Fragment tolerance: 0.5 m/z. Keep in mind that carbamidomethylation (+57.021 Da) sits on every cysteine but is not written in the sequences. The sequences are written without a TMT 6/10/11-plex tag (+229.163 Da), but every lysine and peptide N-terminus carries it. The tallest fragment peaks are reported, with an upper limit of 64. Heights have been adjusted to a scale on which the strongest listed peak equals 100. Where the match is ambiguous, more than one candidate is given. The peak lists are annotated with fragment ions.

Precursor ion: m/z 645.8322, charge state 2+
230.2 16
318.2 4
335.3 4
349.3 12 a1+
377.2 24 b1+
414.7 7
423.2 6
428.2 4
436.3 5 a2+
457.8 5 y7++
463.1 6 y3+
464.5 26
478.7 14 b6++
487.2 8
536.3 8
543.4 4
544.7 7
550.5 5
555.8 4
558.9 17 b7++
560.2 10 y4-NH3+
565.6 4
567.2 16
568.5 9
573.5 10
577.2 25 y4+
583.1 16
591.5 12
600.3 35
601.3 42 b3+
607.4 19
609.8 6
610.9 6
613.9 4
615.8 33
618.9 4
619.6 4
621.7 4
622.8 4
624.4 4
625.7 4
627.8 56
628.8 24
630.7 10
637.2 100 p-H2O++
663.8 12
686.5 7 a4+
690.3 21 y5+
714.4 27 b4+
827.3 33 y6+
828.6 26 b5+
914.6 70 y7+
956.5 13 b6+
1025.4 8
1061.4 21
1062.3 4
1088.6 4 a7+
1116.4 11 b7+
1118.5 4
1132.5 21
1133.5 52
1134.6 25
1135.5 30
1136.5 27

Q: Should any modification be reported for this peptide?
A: No, nothing to report.

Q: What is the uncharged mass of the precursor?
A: 1289.650 Da. Working: subtract the proton mass 1.00728 from the m/z, then multiply by 2.

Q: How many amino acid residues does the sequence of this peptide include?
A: It has 8 residues.

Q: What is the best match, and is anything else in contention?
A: FSHINQCR
Assignment confidence: 99%

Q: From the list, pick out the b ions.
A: b1, b3, b4, b5, b6 and b7.

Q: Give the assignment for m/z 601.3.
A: The peak at m/z 601.3 is b3+: the first 3 residues (FSH), charge 1+.

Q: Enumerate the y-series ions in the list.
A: y3, y4, y5, y6 and y7.